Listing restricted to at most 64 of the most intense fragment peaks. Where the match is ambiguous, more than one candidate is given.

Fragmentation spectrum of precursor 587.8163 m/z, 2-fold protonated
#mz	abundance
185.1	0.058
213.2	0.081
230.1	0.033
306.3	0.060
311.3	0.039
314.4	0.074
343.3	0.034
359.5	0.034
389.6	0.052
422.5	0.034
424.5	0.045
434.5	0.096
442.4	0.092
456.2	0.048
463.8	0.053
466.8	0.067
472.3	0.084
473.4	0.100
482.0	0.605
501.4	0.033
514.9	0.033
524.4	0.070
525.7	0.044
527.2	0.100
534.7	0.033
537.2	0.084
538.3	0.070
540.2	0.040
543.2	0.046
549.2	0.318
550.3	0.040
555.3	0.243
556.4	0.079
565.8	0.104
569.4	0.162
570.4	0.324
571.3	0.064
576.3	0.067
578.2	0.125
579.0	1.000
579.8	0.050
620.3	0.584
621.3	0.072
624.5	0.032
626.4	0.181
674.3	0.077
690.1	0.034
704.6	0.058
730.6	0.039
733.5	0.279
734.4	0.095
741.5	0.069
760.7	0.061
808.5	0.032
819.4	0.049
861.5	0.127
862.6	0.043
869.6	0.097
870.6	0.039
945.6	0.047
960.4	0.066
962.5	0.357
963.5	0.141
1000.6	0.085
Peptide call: VITQIADQMR
Match confidence: near certain, 99%
Also possible: n/a
PTMs: none
Chemical formula: C49H87N15O16S
Theoretical neutral mass: 1173.6176 Da
Precursor mass error: +0.4 ppm
Intensity explained: 67%
Backbone bonds with an ion: 8 of 9
Measured neutral mass: 1173.618 Da
Residues the ladder does not order: V1-I2
Assigned peaks: {"a_2": 185.1, "b_2": 213.2, "y_2": 306.3, "b_3": 314.4, "y_3": 434.5, "b_4": 442.4, "y_8²⁺": 482.0, "b_5-H2O": 537.2, "y_4": 549.2, "y_4 isotope": 550.3, "b_5": 555.3, "b_5 isotope": 556.4, "prec-H2O²⁺": 579.0, "y_5": 620.3, "y_5 isotope": 621.3, "b_6": 626.4, "y_6": 733.5, "y_6 isotope": 734.4, "b_7": 741.5, "y_7": 861.5, "y_7 isotope": 862.6, "b_8": 869.6, "b_8 isotope": 870.6, "y_8-NH3": 945.6, "y_8": 962.5, "y_8 isotope": 963.5, "b_9": 1000.6}

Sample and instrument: Species in the dataset: Bathymodiolus thermophilus and Bathymodiolus azoricus. The sample: material: gill tissue. The protease here was trypsin. MS2 resolution: low (0.5 m/z tolerance).